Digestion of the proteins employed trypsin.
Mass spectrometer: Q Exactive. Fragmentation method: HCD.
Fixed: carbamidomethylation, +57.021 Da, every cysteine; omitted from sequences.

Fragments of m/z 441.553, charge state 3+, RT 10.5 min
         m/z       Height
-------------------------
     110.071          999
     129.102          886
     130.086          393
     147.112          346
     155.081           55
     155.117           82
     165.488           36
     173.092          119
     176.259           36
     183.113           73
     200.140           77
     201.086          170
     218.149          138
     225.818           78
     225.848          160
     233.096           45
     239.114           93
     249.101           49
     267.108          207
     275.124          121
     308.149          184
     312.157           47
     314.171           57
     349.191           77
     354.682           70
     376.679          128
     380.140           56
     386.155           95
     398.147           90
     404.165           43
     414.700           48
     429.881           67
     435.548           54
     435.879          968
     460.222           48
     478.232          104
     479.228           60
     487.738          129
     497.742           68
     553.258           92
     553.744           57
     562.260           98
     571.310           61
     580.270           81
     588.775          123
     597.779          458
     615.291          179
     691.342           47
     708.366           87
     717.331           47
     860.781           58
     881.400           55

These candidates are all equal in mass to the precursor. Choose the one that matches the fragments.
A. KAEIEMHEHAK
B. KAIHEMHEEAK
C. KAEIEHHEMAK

C fits best. Matched b and y ions per candidate: 11 for A, 7 for B and 18 for C.

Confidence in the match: 0.99
Ion assignments: immonium H = 110.071 | y1-H2O = 129.102 | y1-NH3 = 130.086 | y1 = 147.112 | internal AE-CO = 173.092 | b2-NH3 = 183.113 | b2 = 200.140 | internal AE = 201.086 | y2 = 218.149 | internal EH-CO = 239.114 | internal EH = 267.108 | internal HH = 275.124 | y5^2+ = 308.149 | b3-NH3 = 312.157 | internal AEI = 314.171 | y3 = 349.191 | b6^2+ = 354.682 | y6^2+ = 376.679 | internal HEM-H2O = 380.140 | internal EHH-H2O = 386.155 | internal HEM = 398.147 | internal EHH = 404.165 | b7-NH3^2+ = 414.700 | parent-H2O^3+ = 435.548 | parent-NH3^3+ = 435.879 | y4-H2O = 460.222 | y4 = 478.232 | b8-NH3^2+ = 479.228 | b8^2+ = 487.738 | y8^2+ = 497.742 | b9^2+ = 553.258 | y9-NH3^2+ = 553.744 | y9^2+ = 562.260 | b5 = 571.310 | b10-NH3^2+ = 580.270 | b10^2+ = 588.775 | y10^2+ = 597.779 | y5 = 615.291 | b6-NH3 = 691.342 | b6 = 708.366 | y7 = 881.400